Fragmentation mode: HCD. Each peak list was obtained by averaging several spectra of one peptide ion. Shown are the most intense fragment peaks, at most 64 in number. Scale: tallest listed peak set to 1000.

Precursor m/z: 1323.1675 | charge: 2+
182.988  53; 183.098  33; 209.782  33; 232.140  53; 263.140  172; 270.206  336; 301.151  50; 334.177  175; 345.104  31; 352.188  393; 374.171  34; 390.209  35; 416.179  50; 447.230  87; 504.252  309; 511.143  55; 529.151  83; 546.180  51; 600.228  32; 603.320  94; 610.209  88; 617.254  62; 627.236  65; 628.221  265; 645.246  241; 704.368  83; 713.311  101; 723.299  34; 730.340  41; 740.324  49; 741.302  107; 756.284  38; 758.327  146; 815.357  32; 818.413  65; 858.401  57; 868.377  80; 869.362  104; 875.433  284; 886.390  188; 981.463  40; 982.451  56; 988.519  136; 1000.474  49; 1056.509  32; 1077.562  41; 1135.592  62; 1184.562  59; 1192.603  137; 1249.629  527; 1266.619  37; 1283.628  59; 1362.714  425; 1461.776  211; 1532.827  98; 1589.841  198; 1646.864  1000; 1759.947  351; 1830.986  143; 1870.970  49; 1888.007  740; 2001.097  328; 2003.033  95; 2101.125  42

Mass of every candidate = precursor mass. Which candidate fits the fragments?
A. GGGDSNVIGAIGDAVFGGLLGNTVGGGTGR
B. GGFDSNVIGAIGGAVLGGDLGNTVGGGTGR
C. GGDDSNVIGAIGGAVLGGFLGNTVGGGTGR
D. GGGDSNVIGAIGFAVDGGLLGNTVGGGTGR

Choose C, GGDDSNVIGAIGGAVLGGFLGNTVGGGTGR. The counts of b and y ions that match are 14 for A, 10 for B, 30 for C and 9 for D.

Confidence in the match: 99%
What each peak is: 232.140: y2, 301.151: internal-SNV, 345.104: b4, 390.209: y4, 416.179: internal-DSNV, 447.230: y5, 504.252: y6, 529.151: b6-NH3, 546.180: b6, 603.320: y7, 617.254: a7, 627.236: b7-H2O, 628.221: b7-NH3, 645.246: b7, 704.368: y8, 730.340: a8, 740.324: b8-H2O, 741.302: b8-NH3, 758.327: b8, 815.357: b9, 818.413: y9, 858.401: y10-NH3, 868.377: b10-H2O, 869.362: b10-NH3, 875.433: y10, 886.390: b10, 981.463: b11-H2O, 982.451: b11-NH3, 988.519: y11, 1056.509: b12, 1135.592: y12, 1184.562: b14, 1192.603: y13, 1249.629: y14, 1283.628: b15, 1362.714: y15, 1461.776: y16, 1532.827: y17, 1589.841: y18, 1646.864: y19, 1759.947: y20, 1830.986: y21, 1870.970: y22-NH3, 1888.007: y22, 2001.097: y23